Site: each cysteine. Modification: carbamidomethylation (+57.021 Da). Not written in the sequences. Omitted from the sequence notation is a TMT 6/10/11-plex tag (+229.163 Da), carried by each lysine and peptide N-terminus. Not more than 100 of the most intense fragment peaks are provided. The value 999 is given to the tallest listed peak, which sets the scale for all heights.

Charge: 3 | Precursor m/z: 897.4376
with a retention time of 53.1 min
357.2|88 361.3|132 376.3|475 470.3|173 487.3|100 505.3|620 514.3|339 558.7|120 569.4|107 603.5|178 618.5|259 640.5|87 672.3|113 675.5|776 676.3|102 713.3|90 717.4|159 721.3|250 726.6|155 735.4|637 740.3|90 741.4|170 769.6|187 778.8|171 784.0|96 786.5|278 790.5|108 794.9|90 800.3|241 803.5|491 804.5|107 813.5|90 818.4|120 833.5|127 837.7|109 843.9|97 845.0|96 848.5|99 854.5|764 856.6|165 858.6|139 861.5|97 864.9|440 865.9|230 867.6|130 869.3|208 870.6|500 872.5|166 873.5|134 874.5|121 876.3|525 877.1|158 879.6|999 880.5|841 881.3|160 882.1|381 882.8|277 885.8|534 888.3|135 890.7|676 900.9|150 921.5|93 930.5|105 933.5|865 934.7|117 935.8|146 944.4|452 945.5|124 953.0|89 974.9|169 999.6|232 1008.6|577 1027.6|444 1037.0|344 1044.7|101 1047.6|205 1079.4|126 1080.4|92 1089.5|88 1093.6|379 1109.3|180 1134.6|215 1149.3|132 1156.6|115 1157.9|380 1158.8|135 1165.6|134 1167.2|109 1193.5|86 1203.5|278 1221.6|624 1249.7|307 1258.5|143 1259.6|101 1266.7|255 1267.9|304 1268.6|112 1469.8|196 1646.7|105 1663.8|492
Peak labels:
376.3 y1+ +K
505.3 y2+ +E
618.5 y3+ +L
675.5 y4+ +G
803.5 y5+ +Q
890.7 y6+ +S
1027.6 y7+ +H
514.3 y7++
1156.6 y8+ +E
1469.8 y11+ +PST(fo)
735.4 y11++
879.6 y14++ +NSS
1044.7 y17++ +NTD
1109.3 y18++ +E
1165.6 y19++ +L
361.3 b1+ +M
603.5 b3+ +LE
717.4 b4+ +N
818.4 b5+ +T
933.5 b6+ +D
1047.6 b7+ +N
1134.6 b8+ +S
1221.6 b9+ +S
1663.8 b13+
900.9 b14++ +H
944.4 b15++ +S
1008.6 b16++ +Q
1037.0 b17++ +G
1093.6 b18++ +L
1157.9 b19++ +E
487.3 y2-H2O+
786.5 y5-NH3+
999.6 b16-H2O++
790.5 a5+
676.3 y4+ M+1
804.5 y5+ M+1
934.7 b6+ M+1
Proposed peptide: MLENTDNSSPST(fo)EHSQGLEK, 50%; or MLENTDNSSPS(fo)TEHSQGLEK, 35%; or anything else, 15%
Same sequence; the site is what is uncertain.
Source protein: Zinc finger CCCH-type antiviral protein 1-like (ZC3HAV1L, Q96H79)
Position in protein: 249-268
Protein's organism: Homo sapiens
Measured neutral mass: 2689.291 Da

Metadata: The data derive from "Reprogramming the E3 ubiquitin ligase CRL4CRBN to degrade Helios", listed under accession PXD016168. Sample: Homo sapiens. Recorded for this sample: run type: fraction series; strain: Jurkat; material: cells; health: T-cell acute lymphoblastic leukemia cell line; time: 4 hours; tmt channels: vehicle (DMSO) x3, ALV1 1 µM, ALV2 1 µM; fraction: 22. The protease here was trypsin. How were the spectra acquired? On Orbitrap Fusion Lumos, using CID. Fragments were measured at unit resolution, so match them within 0.5 m/z.